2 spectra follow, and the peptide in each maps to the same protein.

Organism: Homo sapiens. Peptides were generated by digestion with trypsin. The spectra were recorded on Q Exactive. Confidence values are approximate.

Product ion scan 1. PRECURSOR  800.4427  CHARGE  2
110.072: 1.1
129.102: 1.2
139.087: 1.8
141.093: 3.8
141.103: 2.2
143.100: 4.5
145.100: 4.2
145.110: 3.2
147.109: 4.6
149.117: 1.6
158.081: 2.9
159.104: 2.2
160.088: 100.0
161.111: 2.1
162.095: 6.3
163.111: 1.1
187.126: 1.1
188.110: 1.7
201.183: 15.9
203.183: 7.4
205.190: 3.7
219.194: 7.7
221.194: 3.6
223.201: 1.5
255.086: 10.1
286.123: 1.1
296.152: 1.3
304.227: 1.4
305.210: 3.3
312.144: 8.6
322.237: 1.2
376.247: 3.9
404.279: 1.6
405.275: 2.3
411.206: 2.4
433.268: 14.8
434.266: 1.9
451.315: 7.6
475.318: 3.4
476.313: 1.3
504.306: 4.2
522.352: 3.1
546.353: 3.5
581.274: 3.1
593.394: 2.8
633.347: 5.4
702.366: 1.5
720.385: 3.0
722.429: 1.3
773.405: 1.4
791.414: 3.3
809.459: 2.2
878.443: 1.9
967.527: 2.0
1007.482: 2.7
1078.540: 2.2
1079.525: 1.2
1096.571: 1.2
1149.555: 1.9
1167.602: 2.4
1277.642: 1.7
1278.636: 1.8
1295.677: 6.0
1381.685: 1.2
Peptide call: [iTRAQ8plex]-QAESASEAAK[iTRAQ8plex]
Chance of being right: 0.99
Alternatives: -
Fragment ions: intact tag = 305.210; a(1) = 405.275; b(1) = 433.268; y(1) = 451.315; a(2) = 476.313; b(2) = 504.306; y(2) = 522.352; y(3) = 593.394; b(3) = 633.347; b(4)-H2O = 702.366; b(4) = 720.385; y(4) = 722.429; b(5)-H2O = 773.405; b(5) = 791.414; y(5) = 809.459; b(6) = 878.443; y(7) = 967.527; b(7) = 1007.482; b(8) = 1078.540; y(8) = 1096.571; b(9) = 1149.555; y(9) = 1167.602

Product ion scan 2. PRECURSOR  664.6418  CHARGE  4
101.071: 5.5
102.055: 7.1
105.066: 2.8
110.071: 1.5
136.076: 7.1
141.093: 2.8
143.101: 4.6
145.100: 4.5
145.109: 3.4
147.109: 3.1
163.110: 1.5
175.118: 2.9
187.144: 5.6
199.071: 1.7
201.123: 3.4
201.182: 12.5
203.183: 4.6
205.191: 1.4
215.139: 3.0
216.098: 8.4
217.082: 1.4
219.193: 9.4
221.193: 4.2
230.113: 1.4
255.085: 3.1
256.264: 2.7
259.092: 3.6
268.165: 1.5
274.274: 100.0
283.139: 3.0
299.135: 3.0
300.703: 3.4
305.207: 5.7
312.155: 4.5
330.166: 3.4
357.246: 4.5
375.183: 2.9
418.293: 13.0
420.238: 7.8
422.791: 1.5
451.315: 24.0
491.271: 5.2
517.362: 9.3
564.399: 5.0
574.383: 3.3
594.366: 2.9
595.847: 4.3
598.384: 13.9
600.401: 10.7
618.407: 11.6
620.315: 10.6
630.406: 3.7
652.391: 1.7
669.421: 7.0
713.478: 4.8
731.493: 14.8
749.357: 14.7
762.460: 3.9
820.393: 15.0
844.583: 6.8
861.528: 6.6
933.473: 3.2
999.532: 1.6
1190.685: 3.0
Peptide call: [iTRAQ8plex]-LVTLISQQATLLASNEAFK[iTRAQ8plex]
Chance of being right: 0.99
Alternatives: -
Fragment ions: imm Q = 101.071; imm E = 102.055; b(1) = 418.293; y(1) = 451.315; y(6)-H2O²⁺ = 491.271; b(2) = 517.362; y(2) = 598.384; b(3)-H2O = 600.401; b(3) = 618.407; y(3)-NH3 = 652.391; y(3) = 669.421; b(4)-H2O = 713.478; b(4) = 731.493; b(5) = 844.583; y(6) = 999.532

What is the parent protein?
B-cell receptor-associated protein 31 (BCAP31, P51572).

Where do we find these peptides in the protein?
LVTLISQQATLLASNEAFK (119-137), QAESASEAAK (139-148).

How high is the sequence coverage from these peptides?
29 of 246 amino acid residues (12%).